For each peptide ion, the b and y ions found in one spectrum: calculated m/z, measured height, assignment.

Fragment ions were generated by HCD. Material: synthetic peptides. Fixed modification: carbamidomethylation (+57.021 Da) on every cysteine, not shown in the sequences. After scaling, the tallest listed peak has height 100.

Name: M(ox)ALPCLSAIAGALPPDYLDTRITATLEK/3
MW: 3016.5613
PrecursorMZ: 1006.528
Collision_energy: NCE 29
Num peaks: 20
147.113 6 y1
219.080 45 b2
276.155 5 y2
332.164 75 b3
516.806 7 y9++
589.247 7 b5
702.331 12 b6
712.393 6 y12++
866.959 100 y15++
923.501 12 y16++
959.020 5 y17++
987.531 30 y18++
1023.049 30 y19++
1032.605 14 y9
1079.591 13 y20++
1115.110 6 y21++
1158.626 15 y22++
1285.664 11 b13
1343.710 50 y25++
1732.912 32 y15

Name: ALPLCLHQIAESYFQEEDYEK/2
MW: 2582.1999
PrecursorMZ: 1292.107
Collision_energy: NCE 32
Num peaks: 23
147.113 12 y1
185.128 9 b2
276.155 15 y2
282.181 10 b3
439.219 64 y3
554.246 65 y4
555.296 12 b5
668.380 26 b6
683.288 46 y5
805.439 43 b7
812.331 40 y6
933.497 98 b8
940.389 16 y7
958.421 13 y15++
1046.582 65 b9
1087.458 34 y8
1117.619 12 b10
1200.047 100 y19++
1246.661 24 b11
1337.553 17 y10
1466.596 16 y11
1537.633 43 y12
1650.717 31 y13

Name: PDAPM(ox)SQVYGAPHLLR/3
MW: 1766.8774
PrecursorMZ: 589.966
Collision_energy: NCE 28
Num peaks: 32
175.119 10 y1
213.087 48 b2
269.677 6 y4++
284.124 57 b3
288.203 8 y2
318.203 74 y5++
353.722 9 y6++
381.177 3 b4
382.232 18 y7++
401.287 11 y3
463.764 47 y8++
513.298 14 y9++
528.212 21 b5
538.346 10 y4
615.244 5 b6
620.844 7 y11++
635.399 100 y5
684.306 5 b13++
694.361 7 y12++
706.436 13 y6
740.848 3 b14++
742.888 88 y13++
763.457 85 y7
778.406 24 y14++
835.920 20 y15++
842.371 43 b8
926.521 66 y8
1005.435 2 b9
1025.589 14 y9
1062.456 7 b10
1133.493 7 b11
1240.680 4 y11

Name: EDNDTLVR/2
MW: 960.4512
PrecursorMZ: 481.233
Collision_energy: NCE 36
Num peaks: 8
175.119 100 y1
245.077 6 b2
274.187 94 y2
387.271 59 y3
488.319 75 y4
603.346 55 y5
717.389 36 y6
832.416 15 y7